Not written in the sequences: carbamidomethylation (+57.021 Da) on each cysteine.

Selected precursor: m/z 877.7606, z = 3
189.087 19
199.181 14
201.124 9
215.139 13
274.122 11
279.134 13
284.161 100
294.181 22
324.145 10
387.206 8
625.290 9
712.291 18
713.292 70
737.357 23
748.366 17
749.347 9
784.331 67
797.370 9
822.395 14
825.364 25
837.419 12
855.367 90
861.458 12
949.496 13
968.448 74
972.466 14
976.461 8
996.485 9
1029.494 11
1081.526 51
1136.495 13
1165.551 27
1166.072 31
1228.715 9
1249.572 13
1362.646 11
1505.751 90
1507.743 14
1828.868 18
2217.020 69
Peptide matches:
* STILCLDWHPNNVLLAAGSCDFK | 99%
Explained intensity: 71% | Bonds covered: 12 of 22 | From protein: Actin-related protein 2/3 complex subunit (arpc1b, Q7T372) | Taxon: Danio rerio | Observed mass: 2630.260 Da | Order not shown by the fragments: S1-T2, C5-L6, W8-H9, P10-V13, G18-D21, F22-K23
Peak labels:
189.087 19 b2
199.181 14 ?
201.124 9 ?
215.139 13 int. TI
274.122 11 int. LC
279.134 13 ?
284.161 100 b3-H2O
294.181 22 y2
324.145 10 int. WH
387.206 8 int. ILC
625.290 9 ?
712.291 18 ?
713.292 70 y6
737.357 23 ?
748.366 17 ?
749.347 9 ?
784.331 67 y7
797.370 9 ?
822.395 14 ?
825.364 25 ?
837.419 12 ?
855.367 90 y8
861.458 12 ?
949.496 13 ?
968.448 74 y9
972.466 14 y17++
976.461 8 ?
996.485 9 ?
1029.494 11 ?
1081.526 51 y10
1136.495 13 ?
1165.551 27 y20++
1166.072 31 ?
1228.715 9 ?
1249.572 13 ?
1362.646 11 ?
1505.751 90 y14
1507.743 14 ?
1828.868 18 y16
2217.020 69 y19

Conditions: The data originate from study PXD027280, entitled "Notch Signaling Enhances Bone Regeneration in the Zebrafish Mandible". The sample originates from Danio rerio. The sample: material: regenerating mandible tissue. The peptides come from proteins digested with trypsin. The instrument in this experiment was Q Exactive HF. Peaks come from MaxQuant's processed lists, in which most multiply charged fragments are given as 1+.